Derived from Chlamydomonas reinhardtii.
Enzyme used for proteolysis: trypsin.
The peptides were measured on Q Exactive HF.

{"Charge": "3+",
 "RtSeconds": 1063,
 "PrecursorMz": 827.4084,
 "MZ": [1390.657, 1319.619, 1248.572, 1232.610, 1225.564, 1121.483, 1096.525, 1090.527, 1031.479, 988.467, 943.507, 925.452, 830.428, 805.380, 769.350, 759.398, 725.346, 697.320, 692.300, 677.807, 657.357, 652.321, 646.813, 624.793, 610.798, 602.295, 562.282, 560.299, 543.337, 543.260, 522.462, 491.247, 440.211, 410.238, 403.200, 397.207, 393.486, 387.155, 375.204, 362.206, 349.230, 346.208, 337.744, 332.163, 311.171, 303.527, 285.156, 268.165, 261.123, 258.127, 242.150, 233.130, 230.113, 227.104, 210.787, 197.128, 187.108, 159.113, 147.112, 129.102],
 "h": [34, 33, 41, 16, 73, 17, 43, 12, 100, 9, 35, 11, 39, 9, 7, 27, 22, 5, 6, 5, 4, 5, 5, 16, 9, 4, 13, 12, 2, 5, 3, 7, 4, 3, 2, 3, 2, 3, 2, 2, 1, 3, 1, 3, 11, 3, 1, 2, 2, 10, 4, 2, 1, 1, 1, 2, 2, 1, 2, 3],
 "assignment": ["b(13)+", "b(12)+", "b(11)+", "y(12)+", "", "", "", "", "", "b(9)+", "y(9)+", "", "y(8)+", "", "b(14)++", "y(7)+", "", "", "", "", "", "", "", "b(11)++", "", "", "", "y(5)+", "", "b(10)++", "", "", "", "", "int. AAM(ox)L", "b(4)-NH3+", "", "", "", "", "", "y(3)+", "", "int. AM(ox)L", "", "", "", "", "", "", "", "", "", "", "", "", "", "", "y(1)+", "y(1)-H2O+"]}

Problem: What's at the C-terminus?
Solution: The residue is lysine (K).

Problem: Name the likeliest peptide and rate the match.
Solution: {"VKADRDESSPYAAM(ox)LAAQDVAQK": "99%"}
Probable co-eluting peptide: AAVSVEGNSIYAEQSK [z=2] - 242.150 b(3)+, 562.282 y(5)+, 725.346 y(6)+, 925.452 y(8)+, 1096.525 y(10)+, 1225.564 y(11)+